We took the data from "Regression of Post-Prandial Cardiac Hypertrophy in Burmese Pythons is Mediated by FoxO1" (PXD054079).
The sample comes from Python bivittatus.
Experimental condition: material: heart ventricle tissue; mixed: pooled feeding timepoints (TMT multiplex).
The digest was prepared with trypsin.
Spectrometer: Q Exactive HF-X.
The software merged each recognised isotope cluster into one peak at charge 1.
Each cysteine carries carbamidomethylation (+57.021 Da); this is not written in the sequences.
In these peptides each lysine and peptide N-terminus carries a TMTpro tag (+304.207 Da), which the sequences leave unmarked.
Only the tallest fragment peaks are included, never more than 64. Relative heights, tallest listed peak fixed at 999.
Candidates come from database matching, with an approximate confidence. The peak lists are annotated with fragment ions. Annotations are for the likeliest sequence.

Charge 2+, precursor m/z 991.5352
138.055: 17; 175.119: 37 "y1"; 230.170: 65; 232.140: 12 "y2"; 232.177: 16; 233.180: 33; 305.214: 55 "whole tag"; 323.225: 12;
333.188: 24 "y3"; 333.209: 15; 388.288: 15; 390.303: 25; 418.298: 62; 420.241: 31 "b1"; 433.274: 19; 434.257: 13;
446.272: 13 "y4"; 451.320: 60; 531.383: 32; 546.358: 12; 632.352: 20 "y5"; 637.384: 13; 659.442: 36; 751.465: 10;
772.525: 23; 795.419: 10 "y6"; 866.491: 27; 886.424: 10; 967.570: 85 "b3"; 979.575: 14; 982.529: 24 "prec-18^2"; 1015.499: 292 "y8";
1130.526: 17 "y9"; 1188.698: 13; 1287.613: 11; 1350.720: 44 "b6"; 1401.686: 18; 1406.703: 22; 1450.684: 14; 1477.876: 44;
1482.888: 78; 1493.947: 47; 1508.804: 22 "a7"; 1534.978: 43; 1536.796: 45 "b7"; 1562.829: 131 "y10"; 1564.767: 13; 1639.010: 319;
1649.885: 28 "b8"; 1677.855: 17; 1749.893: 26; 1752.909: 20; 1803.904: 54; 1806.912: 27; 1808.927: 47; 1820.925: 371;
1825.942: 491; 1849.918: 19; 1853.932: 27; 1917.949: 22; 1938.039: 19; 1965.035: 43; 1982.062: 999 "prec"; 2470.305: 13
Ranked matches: {"DKDGYYWITGR": "99%"}
Mods: only the fixed ones; Formula: C79[13C]14H138N18[15N]4O25; Mass error: +0.2 ppm; Matched intensity: 45%; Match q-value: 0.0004; Source protein: Propionate--CoA ligase (ACSS2, A0A9F3W016); Observed mass: 1981.056 Da; Order taken from the database: G4-Y5